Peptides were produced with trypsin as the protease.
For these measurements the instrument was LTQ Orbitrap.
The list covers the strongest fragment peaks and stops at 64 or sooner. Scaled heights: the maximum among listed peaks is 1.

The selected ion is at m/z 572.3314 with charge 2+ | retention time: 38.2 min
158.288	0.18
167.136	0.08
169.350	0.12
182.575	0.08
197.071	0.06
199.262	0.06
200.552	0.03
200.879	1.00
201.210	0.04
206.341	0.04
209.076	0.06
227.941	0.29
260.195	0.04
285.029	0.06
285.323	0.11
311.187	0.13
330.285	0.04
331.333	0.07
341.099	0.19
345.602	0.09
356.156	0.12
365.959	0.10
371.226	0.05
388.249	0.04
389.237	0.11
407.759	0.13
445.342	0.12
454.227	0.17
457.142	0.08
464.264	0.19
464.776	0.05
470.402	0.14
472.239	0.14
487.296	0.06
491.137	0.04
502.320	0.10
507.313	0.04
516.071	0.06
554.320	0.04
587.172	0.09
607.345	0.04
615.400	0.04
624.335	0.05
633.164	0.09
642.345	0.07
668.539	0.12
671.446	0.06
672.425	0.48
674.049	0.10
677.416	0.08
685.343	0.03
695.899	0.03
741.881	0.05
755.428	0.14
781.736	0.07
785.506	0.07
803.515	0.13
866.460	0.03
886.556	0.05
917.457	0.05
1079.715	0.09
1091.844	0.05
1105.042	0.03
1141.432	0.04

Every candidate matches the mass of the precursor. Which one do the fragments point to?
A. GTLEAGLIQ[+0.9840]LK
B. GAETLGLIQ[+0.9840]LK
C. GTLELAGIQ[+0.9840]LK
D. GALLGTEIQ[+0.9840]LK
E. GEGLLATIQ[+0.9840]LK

GAETLGLIQ[+0.9840]LK, labeled B. Totals of matched b and y ions: 8 for A, 10 for B, 5 for C, 5 for D and 5 for E.

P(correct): 0.99
Assigned peaks: [(260.195, "y2"), (389.237, "y3"), (502.320, "y4"), (615.400, "y5"), (672.425, "y6"), (785.506, "y7"), (886.556, "y8"), (472.239, "b5"), (642.345, "b7"), (755.428, "b8"), (371.226, "y3-H2O"), (454.227, "b5-H2O"), (624.335, "b7-H2O"), (866.460, "b9-H2O")]